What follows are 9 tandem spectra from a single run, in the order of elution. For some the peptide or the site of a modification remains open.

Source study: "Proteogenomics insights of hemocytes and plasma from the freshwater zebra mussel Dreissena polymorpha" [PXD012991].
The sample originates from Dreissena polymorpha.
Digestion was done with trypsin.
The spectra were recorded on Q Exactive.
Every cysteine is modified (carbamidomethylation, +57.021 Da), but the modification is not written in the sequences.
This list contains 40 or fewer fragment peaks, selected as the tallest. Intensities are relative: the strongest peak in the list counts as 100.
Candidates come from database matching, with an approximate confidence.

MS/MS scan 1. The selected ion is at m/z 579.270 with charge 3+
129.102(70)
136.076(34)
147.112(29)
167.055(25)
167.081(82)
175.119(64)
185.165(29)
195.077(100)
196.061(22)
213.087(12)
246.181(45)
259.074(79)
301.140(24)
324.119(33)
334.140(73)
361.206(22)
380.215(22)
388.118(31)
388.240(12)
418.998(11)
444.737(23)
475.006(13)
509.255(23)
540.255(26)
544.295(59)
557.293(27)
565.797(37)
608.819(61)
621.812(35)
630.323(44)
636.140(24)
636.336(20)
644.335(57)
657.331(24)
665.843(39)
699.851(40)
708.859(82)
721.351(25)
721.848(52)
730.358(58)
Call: EM[Oxidation]EAELEEERK[Carbamyl]QR (0.80) / something unlisted (0.20)
Measured neutral mass: 1734.788 Da
Annotation:
129.102(70) unassigned
136.076(34) unassigned
147.112(29) unassigned
167.055(25) unassigned
167.081(82) unassigned
175.119(64) y1
185.165(29) unassigned
195.077(100) unassigned
196.061(22) unassigned
213.087(12) b2-CH4SO
246.181(45) unassigned
259.074(79) b2-H2O
301.140(24) unassigned
324.119(33) unassigned
334.140(73) unassigned
361.206(22) unassigned
380.215(22) y5++
388.118(31) b3-H2O
388.240(12) unassigned
418.998(11) unassigned
444.737(23) y6++
475.006(13) unassigned
509.255(23) y7++
540.255(26) unassigned
544.295(59) unassigned
557.293(27) y8-NH3++
565.797(37) y8++
608.819(61) unassigned
621.812(35) y9-NH3++
630.323(44) y9++
636.140(24) unassigned
636.336(20) unassigned
644.335(57) unassigned
657.331(24) y10-NH3++
665.843(39) y10++
699.851(40) unassigned
708.859(82) unassigned
721.351(25) y11-H2O++
721.848(52) y11-NH3++
730.358(58) y11++

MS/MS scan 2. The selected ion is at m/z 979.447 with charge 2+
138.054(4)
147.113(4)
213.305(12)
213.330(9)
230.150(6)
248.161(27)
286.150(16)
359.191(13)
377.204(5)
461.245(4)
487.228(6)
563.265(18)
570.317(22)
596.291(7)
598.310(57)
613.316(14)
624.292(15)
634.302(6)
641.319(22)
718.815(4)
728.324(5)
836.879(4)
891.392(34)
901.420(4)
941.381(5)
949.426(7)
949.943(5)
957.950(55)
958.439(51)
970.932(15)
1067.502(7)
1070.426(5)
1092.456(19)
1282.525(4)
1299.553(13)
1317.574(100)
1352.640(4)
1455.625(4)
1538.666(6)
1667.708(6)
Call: GGK[Carbamyl]FAHPQGGSPCAGEETK (0.85) / [Carbamyl]-GGKFAHPQGGSPCAGEETK (0.05)
PTMs: carbamylation on K3 | Measured neutral mass: 1956.879 Da
Annotation under the best match:
138.054(4) unassigned
147.113(4) y1
213.305(12) unassigned
213.330(9) unassigned
230.150(6) y2-H2O
248.161(27) y2
286.150(16) b3
359.191(13) y3-H2O
377.204(5) y3
461.245(4) unassigned
487.228(6) b5-NH3
563.265(18) y5
570.317(22) unassigned
596.291(7) unassigned
598.310(57) unassigned
613.316(14) a6
624.292(15) b6-NH3
634.302(6) y6
641.319(22) b6
718.815(4) y14-H2O++
728.324(5) unassigned
836.879(4) y16++
891.392(34) y8
901.420(4) unassigned
941.381(5) unassigned
949.426(7) unassigned
949.943(5) unassigned
957.950(55) unassigned
958.439(51) unassigned
970.932(15) p-NH3++
1067.502(7) b11
1070.426(5) unassigned
1092.456(19) y11
1282.525(4) unassigned
1299.553(13) y13-H2O
1317.574(100) y13
1352.640(4) unassigned
1455.625(4) unassigned
1538.666(6) unassigned
1667.708(6) unassigned

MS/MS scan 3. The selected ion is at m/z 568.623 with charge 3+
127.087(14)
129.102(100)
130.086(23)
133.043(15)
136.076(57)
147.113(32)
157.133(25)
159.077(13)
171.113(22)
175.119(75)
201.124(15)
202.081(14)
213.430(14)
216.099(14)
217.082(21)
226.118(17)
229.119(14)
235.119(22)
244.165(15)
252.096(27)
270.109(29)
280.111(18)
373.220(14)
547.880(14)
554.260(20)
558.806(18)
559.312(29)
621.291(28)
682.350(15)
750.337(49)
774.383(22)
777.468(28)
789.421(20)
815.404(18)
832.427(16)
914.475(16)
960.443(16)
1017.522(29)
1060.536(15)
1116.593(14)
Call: unassigned
Measured neutral mass: 1702.847 Da

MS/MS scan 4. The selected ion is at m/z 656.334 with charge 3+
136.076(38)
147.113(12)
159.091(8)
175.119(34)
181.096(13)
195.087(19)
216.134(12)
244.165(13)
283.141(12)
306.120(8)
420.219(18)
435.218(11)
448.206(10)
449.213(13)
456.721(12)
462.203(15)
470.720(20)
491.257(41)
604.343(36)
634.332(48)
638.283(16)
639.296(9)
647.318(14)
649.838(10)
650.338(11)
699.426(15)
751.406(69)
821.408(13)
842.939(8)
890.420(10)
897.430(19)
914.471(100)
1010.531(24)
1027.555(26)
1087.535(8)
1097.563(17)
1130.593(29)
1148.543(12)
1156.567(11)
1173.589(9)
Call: MK[Carbamyl]DKQEHIYFIAGTSR (0.25) / MKDK[Carbamyl]QEHIYFIAGTSR (0.10) / something unlisted (0.65)
Measured neutral mass: 1965.980 Da
Annotation under the best match:
136.076(38) Y immonium
147.113(12) unassigned
159.091(8) unassigned
175.119(34) y1
181.096(13) unassigned
195.087(19) unassigned
216.134(12) unassigned
244.165(13) unassigned
283.141(12) unassigned
306.120(8) unassigned
420.219(18) y4
435.218(11) unassigned
448.206(10) unassigned
449.213(13) unassigned
456.721(12) unassigned
462.203(15) b7-NH3++
470.720(20) b7++
491.257(41) y5
604.343(36) y6
634.332(48) unassigned
638.283(16) unassigned
639.296(9) unassigned
647.318(14) unassigned
649.838(10) unassigned
650.338(11) unassigned
699.426(15) unassigned
751.406(69) y7
821.408(13) unassigned
842.939(8) unassigned
890.420(10) unassigned
897.430(19) unassigned
914.471(100) y8
1010.531(24) y9-NH3
1027.555(26) y9
1087.535(8) unassigned
1097.563(17) unassigned
1130.593(29) unassigned
1148.543(12) unassigned
1156.567(11) unassigned
1173.589(9) unassigned

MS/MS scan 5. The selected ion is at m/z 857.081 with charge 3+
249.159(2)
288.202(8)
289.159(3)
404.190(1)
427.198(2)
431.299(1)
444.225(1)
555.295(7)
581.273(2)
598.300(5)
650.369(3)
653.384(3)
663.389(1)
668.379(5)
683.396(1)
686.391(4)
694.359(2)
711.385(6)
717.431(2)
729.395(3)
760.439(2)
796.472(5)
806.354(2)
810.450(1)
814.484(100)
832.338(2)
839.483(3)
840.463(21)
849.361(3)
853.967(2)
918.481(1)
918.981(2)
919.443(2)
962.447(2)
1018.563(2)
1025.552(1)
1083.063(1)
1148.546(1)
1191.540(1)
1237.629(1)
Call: no reliable match
Measured neutral mass: 2568.221 Da

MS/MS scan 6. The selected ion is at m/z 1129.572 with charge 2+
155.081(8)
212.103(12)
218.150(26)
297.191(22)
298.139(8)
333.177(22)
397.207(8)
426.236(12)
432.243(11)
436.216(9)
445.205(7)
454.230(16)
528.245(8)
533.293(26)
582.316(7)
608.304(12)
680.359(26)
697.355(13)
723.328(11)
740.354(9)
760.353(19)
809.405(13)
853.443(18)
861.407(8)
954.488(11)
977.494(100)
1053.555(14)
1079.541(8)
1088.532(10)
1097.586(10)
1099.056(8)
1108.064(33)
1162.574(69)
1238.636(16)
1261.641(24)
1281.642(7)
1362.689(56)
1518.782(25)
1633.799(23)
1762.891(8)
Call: unassigned
Measured neutral mass: 2257.129 Da

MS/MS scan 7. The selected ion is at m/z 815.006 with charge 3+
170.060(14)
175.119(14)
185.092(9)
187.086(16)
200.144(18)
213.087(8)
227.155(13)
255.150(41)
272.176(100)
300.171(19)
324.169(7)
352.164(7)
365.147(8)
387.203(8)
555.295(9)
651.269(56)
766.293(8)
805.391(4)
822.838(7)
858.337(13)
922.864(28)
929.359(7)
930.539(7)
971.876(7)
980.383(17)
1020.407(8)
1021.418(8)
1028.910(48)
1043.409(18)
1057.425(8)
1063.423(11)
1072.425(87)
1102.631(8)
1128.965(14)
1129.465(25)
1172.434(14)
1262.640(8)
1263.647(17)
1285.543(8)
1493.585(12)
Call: WISPDEAAEHLENYDGCMAGR plus a sodium ion in place of a proton (+21.982 Da), site not determined (0.90)
Measured neutral mass: 2441.996 Da
Annotation:
170.060(14) unassigned
175.119(14) y1
185.092(9) int(SP)
187.086(16) unassigned
200.144(18) unassigned
213.087(8) int(PD)
227.155(13) unassigned
255.150(41) unassigned
272.176(100) a2
300.171(19) b2
324.169(7) unassigned
352.164(7) unassigned
365.147(8) unassigned
387.203(8) b3
555.295(9) unassigned
651.269(56) y6
766.293(8) y7
805.391(4) unassigned
822.838(7) y14++
858.337(13) y15++
922.864(28) y16++
929.359(7) y8
930.539(7) unassigned
971.876(7) y17-NH3++
980.383(17) y17++
1020.407(8) y18-NH3++
1021.418(8) b9
1028.910(48) y18++
1043.409(18) y9
1057.425(8) unassigned
1063.423(11) y19-H2O++
1072.425(87) y19++
1102.631(8) unassigned
1128.965(14) y20++
1129.465(25) y20++ iso1
1172.434(14) y10
1262.640(8) unassigned
1263.647(17) unassigned
1285.543(8) y11
1493.585(12) unassigned

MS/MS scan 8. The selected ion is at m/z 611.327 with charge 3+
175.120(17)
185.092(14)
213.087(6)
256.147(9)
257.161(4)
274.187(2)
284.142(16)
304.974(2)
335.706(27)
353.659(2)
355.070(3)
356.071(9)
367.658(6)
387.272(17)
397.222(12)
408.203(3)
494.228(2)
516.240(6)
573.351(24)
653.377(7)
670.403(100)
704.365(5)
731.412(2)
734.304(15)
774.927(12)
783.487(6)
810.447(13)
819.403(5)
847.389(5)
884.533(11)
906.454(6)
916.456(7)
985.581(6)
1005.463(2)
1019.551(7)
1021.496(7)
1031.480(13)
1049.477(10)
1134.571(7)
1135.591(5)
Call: no reliable match
Measured neutral mass: 1830.959 Da

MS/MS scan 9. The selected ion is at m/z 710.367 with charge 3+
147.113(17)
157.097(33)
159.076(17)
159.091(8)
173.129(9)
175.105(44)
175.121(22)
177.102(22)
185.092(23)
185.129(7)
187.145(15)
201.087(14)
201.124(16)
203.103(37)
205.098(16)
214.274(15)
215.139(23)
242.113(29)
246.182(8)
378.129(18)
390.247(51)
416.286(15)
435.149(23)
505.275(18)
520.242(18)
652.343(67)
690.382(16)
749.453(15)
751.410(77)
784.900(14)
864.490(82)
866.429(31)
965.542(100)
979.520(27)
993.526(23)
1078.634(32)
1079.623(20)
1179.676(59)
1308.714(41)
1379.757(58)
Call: none found
Measured neutral mass: 2128.079 Da